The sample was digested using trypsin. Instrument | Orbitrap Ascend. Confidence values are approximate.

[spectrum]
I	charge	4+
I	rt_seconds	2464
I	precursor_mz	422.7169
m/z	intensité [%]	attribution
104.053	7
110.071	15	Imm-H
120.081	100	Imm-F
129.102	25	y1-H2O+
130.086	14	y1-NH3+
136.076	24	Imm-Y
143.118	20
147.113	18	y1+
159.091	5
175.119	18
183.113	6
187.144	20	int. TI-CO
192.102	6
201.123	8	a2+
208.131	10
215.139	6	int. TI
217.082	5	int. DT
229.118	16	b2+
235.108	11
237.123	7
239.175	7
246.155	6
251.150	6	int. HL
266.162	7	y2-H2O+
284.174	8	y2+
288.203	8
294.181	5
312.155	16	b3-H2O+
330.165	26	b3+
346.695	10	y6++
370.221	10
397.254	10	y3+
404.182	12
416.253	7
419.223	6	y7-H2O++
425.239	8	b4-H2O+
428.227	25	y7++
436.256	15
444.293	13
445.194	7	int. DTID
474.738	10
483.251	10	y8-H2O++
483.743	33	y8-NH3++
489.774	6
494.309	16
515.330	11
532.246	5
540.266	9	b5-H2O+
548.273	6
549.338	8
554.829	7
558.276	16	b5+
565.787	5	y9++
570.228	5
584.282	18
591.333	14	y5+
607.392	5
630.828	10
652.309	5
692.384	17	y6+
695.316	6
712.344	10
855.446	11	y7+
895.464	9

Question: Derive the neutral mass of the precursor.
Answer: In daltons, 1686.838, from (m/z − 1.00728) × 4.

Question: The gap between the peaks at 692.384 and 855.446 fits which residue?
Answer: gap=163.062; residue=tyrosine (Y); residue mass=163.063

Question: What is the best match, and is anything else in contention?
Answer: LDTIDFQYTGHLHK
Conf.: 99%

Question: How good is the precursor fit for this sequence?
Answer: We calculate m/z 422.7164, so the error is +1.1 ppm.

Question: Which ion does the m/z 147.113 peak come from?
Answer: m/z: 147.113 | Ion: y1+ | Description: the last residue (K), charge 1+

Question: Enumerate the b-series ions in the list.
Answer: b2, b3 and b5.